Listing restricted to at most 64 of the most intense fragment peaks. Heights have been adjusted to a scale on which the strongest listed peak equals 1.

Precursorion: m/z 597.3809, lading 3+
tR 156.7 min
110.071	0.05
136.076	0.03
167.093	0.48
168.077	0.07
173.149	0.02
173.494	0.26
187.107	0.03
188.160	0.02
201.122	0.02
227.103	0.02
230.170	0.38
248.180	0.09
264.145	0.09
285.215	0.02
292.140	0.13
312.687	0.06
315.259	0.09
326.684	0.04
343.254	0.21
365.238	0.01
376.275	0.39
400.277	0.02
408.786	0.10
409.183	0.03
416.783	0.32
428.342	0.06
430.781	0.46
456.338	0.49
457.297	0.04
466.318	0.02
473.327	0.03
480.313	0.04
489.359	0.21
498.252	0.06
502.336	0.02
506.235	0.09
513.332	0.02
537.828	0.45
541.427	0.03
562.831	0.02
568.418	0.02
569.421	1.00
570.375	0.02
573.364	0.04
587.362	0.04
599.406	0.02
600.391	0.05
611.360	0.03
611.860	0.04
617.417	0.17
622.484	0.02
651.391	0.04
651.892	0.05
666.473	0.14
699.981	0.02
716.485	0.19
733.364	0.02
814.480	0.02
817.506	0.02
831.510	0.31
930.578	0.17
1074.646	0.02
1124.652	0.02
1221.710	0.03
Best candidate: [TMT6plex]-LILPH[Carbamidomethyl]VDVQLK[TMT6plex] - 90%
Theoretical neutral mass: 1789.1231 Da; Precursor error: -1.3 ppm; Backbone bonds with an ion: 10 of 10
Assignments:
H immonium	110.071
whole tag	230.170
internal PH[Carbamidomethyl]-CO	264.145
internal PH[Carbamidomethyl]	292.140
a1	315.259
b1	343.254
y1	376.275
internal H[Carbamidomethyl]VD	409.183
a2	428.342
b5^2	430.781
b2	456.338
b6^2	480.313
y2	489.359
internal PH[Carbamidomethyl]VD	506.235
b7^2	537.828
a3	541.427
y7^2	562.831
b3	569.421
b8^2	587.362
y3-H2O	599.406
y3-NH3	600.391
y8^2	611.360
y8^2 M+1	611.860
y3	617.417
b9^2	651.391
b9^2 M+1	651.892
b4	666.473
y4	716.485
internal PH[Carbamidomethyl]VDVQ	733.364
y5-NH3	814.480
y5	831.510
y6	930.578
b7	1074.646
y7	1124.652
y8	1221.710

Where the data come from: Sample: Sus scrofa domesticus. Sample conditions: strain: Large White; material: myocardial tissue. Peptides were produced with trypsin as the protease. Mass spectrometer: Orbitrap Fusion. Fragmentation method: HCD.